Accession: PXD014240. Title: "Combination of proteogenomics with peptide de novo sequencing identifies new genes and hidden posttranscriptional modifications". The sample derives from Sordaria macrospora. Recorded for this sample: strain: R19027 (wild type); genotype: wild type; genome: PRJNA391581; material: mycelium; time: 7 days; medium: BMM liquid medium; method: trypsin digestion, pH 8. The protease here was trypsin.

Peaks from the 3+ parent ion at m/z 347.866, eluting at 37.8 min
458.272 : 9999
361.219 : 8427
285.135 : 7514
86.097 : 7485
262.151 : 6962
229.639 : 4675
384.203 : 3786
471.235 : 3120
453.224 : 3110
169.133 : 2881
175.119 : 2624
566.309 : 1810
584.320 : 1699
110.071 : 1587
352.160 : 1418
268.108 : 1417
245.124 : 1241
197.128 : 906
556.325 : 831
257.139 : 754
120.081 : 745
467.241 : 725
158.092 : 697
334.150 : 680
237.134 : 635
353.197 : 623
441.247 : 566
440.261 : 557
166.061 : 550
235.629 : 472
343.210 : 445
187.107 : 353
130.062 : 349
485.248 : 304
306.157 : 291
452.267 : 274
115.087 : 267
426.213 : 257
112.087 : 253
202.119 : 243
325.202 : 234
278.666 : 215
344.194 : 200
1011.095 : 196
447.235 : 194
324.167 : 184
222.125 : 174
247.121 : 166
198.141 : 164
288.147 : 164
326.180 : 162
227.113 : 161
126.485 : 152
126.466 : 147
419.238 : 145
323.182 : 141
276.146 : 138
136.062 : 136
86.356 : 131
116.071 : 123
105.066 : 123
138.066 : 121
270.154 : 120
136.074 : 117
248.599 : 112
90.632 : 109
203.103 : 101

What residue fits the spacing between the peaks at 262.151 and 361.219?
The gap is 99.068, which matches valine (V), residue mass 99.068.

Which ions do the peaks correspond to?
458.272	y(4)
361.219	y(3)
285.135	b(2)
86.097	imm. L/I
262.151	y(2)
229.639	y(4)^2
384.203	b(3)
471.235	b(4)
453.224	b(4)-18
169.133	PV-28 internal
175.119	y(1)
566.309	b(5)-18
584.320	b(5)
110.071	imm. H
245.124	y(2)-17
197.128	PV internal
556.325	a(5)
257.139	a(2)
120.081	imm. F
158.092	y(1)-17
237.134	HV internal
441.247	y(4)-17
440.261	y(4)-18
343.210	y(3)-18
187.107	VS internal
306.157	HVS-18 internal
112.087	imm. R-17
344.194	y(3)-17
324.167	HVS internal
227.113	b(4)-18^2

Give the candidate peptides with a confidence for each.
1. FHVSLPVSR, very high

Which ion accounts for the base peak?
m/z 458.272 is due to y(4), that is, the last 4 residues (PVSR), charge 1+.